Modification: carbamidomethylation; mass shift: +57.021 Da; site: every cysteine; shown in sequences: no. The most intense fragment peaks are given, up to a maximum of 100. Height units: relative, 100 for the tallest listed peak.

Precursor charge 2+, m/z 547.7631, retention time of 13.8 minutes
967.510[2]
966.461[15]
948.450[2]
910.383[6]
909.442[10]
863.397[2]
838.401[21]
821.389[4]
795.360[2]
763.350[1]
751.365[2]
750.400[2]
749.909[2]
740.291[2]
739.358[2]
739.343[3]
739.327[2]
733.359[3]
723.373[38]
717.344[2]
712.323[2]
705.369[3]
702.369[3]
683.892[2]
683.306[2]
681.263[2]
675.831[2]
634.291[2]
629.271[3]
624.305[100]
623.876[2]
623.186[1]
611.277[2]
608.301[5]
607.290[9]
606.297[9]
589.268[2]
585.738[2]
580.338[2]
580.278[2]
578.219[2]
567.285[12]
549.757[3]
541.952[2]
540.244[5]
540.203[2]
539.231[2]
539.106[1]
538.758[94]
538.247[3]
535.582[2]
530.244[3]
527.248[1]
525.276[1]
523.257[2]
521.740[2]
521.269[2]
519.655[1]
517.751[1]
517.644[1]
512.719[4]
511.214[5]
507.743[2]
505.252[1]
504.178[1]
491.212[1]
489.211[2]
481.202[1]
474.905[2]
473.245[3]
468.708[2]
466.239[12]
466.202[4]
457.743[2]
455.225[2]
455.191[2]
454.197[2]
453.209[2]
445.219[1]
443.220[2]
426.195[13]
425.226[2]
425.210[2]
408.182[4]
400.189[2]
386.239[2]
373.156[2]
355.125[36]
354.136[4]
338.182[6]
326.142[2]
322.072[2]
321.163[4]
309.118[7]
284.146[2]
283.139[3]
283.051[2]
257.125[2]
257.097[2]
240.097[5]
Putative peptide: QGADVGTQYR
Confidence: secure
Mods: none; Calculated mass: 1093.5152 Da; Precursor error: -3.3 ppm; Intensity explained: 69%; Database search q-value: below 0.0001; Order not shown by the fragments: Y9-R10
Identified fragments: 624.31 = y5 | 538.76 = precursor-H2O++ | 723.37 = y6 | 355.13 = b4-NH3 | 838.40 = y7 | 966.46 = y9 | 466.24 = y3 | 567.29 = y4 | 909.44 = y8 | 607.29 = y5-NH3 | 606.30 = y5-H2O | 338.18 = y2 | 240.10 = b3-NH3 | 511.21 = b6-NH3 | 821.39 = y7-NH3 | 354.14 = b4-H2O | 705.37 = y6-H2O | 739.34 = b8-H2O | 454.20 = b5-NH3 | 453.21 = b5-H2O | 948.45 = y9-H2O | 611.28 = b7-H2O | 257.13 = b3 | 455.23 = y8++

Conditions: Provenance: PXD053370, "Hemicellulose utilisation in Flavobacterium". Derived from Flavobacterium sp. F52. Conditions of this sample: material: whole cells; medium: minimal A medium with glucose. Cleaved with trypsin. Analysis was carried out on Orbitrap Fusion.